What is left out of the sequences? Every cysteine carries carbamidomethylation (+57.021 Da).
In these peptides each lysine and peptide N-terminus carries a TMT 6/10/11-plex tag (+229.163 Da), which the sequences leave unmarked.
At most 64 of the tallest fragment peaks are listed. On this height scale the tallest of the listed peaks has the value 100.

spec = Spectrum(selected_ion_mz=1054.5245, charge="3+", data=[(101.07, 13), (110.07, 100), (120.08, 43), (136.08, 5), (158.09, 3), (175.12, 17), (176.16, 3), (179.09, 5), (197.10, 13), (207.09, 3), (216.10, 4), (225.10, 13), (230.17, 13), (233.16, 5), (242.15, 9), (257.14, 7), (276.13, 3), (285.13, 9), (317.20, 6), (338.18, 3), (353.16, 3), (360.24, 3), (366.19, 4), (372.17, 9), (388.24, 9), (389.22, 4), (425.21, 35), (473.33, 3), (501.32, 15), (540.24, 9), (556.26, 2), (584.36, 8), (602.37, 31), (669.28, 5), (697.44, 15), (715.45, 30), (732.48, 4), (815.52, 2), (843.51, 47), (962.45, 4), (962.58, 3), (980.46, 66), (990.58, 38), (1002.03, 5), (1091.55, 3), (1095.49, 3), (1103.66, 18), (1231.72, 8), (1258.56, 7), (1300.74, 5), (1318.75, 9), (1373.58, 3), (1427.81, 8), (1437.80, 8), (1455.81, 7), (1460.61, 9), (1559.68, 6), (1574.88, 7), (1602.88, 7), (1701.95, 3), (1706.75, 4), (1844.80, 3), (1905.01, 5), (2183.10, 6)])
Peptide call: SALTIQFIQSHFVSDYDPTIEDSYR
P(correct): 99%
Modifications: only the fixed ones
Mass error: -1.2 ppm
Share of listed intensity explained: 95%
Bond coverage: 22 of 24
Organism: Nematostella vectensis
Neutral mass: 3160.552 Da
Residues whose order the peaks leave open: P18-I20
Fragment matches:
ion	m/z
immonium Q	101.07
immonium H	110.07
immonium F	120.08
immonium Y	136.08
y1-NH3	158.09
y1	175.12
SH-CO internal	197.10
SH-H2O internal	207.09
QS internal	216.10
SH internal	225.10
whole tag	230.17
IQ internal	242.15
HF-CO internal	257.14
QF internal	276.13
HF internal	285.13
b1	317.20
y2	338.18
QSH internal	353.16
a2	360.24
SHF internal	372.17
b2	388.24
IQF internal	389.22
y3	425.21
a3	473.33
b3	501.32
y4	540.24
PTIED internal	556.26
b4-H2O	584.36
b4	602.37
y5	669.28
b5-H2O	697.44
b5	715.45
a6	815.52
b6	843.51
y8-H2O	962.45
a7	962.58
y8	980.46
b7	990.58
b17++	1091.55
y9	1095.49
b8	1103.66
b9	1231.72
y10	1258.56
b10-H2O	1300.74
b10	1318.75
y11	1373.58
a11	1427.81
b11-H2O	1437.80
b11	1455.81
y12	1460.61
y13	1559.68
a12	1574.88
b12	1602.88
b13	1701.95
y14	1706.75

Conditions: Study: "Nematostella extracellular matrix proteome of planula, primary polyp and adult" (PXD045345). The sample was obtained from Nematostella vectensis. Conditions of this sample: material: decellularized mesoglea (extracellular matrix). The peptides come from proteins digested with trypsin. The instrument used was Q Exactive.